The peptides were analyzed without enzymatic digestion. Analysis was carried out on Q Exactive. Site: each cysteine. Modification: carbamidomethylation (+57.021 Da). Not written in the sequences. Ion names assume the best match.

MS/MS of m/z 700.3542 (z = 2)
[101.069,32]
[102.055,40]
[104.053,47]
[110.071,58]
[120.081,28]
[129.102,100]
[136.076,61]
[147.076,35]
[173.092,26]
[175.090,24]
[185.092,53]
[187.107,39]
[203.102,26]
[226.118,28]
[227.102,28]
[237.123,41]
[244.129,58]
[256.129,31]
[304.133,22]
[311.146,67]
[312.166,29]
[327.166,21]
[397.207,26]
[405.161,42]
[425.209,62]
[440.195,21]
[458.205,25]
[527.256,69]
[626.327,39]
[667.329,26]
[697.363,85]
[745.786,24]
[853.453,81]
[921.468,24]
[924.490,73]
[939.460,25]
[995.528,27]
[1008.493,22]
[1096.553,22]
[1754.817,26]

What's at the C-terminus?
Residue: histidine (H).

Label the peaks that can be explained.
| m/z | ion |
|---|---|
| 312.166 | y3 +VGH |
| 527.256 | y6 +GSA |
| 626.327 | y7 +V |
| 697.363 | y8 +A |
| 853.453 | y10 +GV |
| 924.490 | y11 +A |
| 995.528 | y12 +A |
| 304.133 | b3 +MAT |
| 458.205 | b5-H2O |
| 175.090 | a2 |
| 226.118 | internal TAA-H2O |
| 244.129 | internal TAA |
| 104.053 | immonium M |
| 110.071 | immonium H |

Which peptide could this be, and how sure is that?
MATTAAGVAVGSAVGH (prob. 0.99)

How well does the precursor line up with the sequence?
Calculation gives m/z 700.3536, hence an error of +0.9 ppm.